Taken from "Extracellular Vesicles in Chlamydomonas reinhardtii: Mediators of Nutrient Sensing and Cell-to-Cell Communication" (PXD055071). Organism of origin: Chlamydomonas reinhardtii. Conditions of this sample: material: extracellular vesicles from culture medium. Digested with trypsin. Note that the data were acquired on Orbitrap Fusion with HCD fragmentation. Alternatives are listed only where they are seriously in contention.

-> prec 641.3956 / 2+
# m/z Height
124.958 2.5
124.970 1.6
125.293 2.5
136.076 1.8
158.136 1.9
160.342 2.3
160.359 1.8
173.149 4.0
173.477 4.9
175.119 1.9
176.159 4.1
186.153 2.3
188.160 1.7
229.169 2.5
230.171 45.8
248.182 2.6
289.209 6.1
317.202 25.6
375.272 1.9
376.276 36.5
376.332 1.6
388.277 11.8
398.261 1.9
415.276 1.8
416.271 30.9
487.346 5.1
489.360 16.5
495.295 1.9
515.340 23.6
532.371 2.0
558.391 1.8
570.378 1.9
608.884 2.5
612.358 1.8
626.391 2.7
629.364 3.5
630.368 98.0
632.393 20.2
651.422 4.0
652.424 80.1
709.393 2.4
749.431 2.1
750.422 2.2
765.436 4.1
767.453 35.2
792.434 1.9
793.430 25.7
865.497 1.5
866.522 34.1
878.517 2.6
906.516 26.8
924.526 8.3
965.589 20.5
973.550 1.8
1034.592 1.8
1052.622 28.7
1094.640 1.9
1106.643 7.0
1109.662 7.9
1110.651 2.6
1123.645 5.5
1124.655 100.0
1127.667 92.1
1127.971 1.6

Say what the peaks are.
- immonium Y, 136.08
- cleaved tag, 230.17
- a1, 289.21
- b1, 317.20
- y1, 376.28
- a2, 388.28
- b2-18, 398.26
- b2, 416.27
- a3, 487.35
- y2, 489.36
- b3, 515.34
- b4-18, 612.36
- b4, 630.37
- parent-18^2+, 632.39
- y3, 652.42
- y4-17, 750.42
- a5, 765.44
- y4, 767.45
- b5, 793.43
- y5, 866.52
- a6, 878.52
- b6, 906.52
- y6, 965.59

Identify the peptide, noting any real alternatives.
[TMT6plex]-SVVDYLK[TMT6plex]
Certainty: 0.99

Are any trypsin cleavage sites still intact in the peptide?
No, none.

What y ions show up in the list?
y1, y2, y3, y4, y5 and y6.